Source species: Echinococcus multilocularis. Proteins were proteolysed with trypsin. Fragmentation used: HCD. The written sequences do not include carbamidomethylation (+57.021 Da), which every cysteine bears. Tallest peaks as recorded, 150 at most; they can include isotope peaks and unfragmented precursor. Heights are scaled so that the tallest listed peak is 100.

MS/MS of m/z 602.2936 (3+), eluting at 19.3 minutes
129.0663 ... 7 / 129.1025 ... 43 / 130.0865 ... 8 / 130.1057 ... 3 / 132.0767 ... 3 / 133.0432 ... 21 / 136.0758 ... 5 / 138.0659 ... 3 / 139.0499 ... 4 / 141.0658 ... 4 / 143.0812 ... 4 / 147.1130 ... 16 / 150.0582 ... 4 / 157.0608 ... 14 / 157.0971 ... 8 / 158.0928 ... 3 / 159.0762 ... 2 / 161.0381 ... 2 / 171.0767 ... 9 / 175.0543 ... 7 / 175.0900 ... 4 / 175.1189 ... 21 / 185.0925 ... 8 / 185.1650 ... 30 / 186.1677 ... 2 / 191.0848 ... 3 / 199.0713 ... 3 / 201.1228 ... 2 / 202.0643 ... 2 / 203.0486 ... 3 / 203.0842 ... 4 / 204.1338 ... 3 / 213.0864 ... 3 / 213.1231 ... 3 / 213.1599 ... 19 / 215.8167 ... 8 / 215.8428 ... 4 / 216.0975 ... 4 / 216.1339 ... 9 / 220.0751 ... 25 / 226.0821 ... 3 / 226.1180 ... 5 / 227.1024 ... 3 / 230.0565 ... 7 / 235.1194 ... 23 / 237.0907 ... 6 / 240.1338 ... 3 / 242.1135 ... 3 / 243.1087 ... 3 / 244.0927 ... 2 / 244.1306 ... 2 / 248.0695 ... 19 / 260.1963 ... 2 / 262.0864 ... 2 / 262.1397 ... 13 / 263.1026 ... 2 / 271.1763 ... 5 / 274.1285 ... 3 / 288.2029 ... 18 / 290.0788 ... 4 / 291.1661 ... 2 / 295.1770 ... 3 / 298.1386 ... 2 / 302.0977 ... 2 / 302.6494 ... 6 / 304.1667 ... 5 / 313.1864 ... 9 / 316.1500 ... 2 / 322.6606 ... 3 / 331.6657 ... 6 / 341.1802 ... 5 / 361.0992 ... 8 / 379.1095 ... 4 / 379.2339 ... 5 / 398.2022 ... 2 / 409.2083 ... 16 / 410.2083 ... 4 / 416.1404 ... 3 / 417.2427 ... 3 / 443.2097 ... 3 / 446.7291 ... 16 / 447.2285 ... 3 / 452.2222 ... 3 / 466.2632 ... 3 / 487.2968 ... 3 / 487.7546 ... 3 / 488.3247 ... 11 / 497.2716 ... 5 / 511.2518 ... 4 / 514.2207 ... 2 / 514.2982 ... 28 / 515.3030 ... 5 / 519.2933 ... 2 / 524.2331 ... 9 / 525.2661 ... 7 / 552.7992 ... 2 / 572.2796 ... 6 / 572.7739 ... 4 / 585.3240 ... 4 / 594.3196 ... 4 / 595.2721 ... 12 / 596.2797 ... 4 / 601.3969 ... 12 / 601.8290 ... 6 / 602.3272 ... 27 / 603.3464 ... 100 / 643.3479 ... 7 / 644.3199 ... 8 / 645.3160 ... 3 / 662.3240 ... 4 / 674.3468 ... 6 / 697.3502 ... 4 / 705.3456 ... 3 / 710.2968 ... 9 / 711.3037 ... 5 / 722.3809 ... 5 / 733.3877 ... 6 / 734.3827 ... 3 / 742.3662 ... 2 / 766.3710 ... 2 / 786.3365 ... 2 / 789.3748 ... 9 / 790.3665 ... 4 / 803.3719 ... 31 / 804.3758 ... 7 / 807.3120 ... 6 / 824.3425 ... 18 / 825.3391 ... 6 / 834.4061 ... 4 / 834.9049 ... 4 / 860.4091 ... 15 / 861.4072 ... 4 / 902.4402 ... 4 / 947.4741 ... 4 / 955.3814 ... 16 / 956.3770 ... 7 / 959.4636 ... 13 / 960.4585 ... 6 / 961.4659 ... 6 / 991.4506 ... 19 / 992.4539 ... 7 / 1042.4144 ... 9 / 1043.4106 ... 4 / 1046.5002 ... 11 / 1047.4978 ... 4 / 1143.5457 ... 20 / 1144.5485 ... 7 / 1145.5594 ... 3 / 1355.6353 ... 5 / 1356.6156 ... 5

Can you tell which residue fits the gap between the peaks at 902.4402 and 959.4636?
With a residue mass of 57.0215, glycine (G) matches the gap of 57.0234.

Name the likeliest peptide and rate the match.
HPSKPDPSGVCEPELR (0.99)

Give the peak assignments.
133.04 = immonium C(cam), 158.09 = y(1)-NH3, 175.12 = y(1), 226.12 = int(SGV-H2O), 235.12 = b(2), 242.11 = int(PSG), 244.13 = int(SGV), 271.18 = y(2)-NH3, 288.20 = y(2), 295.18 = int(PSK-H2O), 313.19 = int(PSK), 322.66 = b(6)-H2O 2+, 331.67 = b(6) 2+, 341.18 = int(KPD), 417.24 = y(3), 443.21 = b(9)-H2O 2+, 452.22 = b(9) 2+, 497.27 = y(4)-NH3, 514.30 = y(4), 515.30 = y(4) isotope, 525.27 = int(PSKPD), 572.28 = y(10) 2+, 643.35 = y(5), 644.32 = b(6)-H2O, 662.32 = b(6), 742.37 = y(13) 2+, 786.34 = y(6)-NH3, 803.37 = y(6), 804.38 = y(6) isotope, 834.41 = y(15) 2+, 834.90 = y(15) 2+ isotope, 902.44 = y(7), 959.46 = y(8), 960.46 = y(8) isotope, 961.47 = y(8) 2nd isotope, 1046.50 = y(9), 1047.50 = y(9) isotope, 1143.55 = y(10), 1144.55 = y(10) isotope, 1145.56 = y(10) 2nd isotope, 1355.64 = y(12)
Probably mixed in: CSMNDADFDK [z=2] - 147.11 = y(1), 248.07 = b(2), 262.14 = y(2), 379.11 = b(3), 409.21 = y(3), 524.23 = y(4), 595.27 = y(5), 710.30 = y(6), 824.34 = y(7), 955.38 = y(8), 1042.41 = y(9)